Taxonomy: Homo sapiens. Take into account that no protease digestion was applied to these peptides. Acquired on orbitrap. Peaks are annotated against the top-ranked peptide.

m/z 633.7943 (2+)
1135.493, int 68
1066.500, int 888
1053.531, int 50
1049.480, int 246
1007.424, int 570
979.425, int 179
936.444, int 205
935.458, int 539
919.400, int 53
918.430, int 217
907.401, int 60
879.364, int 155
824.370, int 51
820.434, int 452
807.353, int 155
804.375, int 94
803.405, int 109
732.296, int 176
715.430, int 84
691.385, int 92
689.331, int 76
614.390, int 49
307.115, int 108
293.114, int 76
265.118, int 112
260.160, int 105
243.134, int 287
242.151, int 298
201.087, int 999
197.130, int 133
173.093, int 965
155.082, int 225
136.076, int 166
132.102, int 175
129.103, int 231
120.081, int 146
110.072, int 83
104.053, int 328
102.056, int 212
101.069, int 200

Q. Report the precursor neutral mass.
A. M = (m/z − 1.00728) × 2 = 1265.574 Da.

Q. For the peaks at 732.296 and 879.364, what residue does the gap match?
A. The two peaks differ by 147.068; this matches phenylalanine (F), residue mass 147.068.

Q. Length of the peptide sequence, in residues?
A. Length: 10 residues.

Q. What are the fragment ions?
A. 102.06: imm E, 104.05: imm M, 120.08: imm F, 132.10: y1, 173.09: a2, 201.09: b2, 242.15: y2-18, 243.13: y2-17, 260.16: y2, 691.39: y5, 732.30: b6, 803.41: y6-17, 820.43: y6, 879.36: b7, 918.43: y7-17, 935.46: y7, 979.43: a8, 1007.42: b8, 1049.48: y8-17, 1066.50: y8, 1135.49: b9

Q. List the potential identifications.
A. {"AEMDERFQQI": "very high"}

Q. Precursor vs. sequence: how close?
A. Calculation gives m/z 633.7928, hence an error of +2.4 ppm.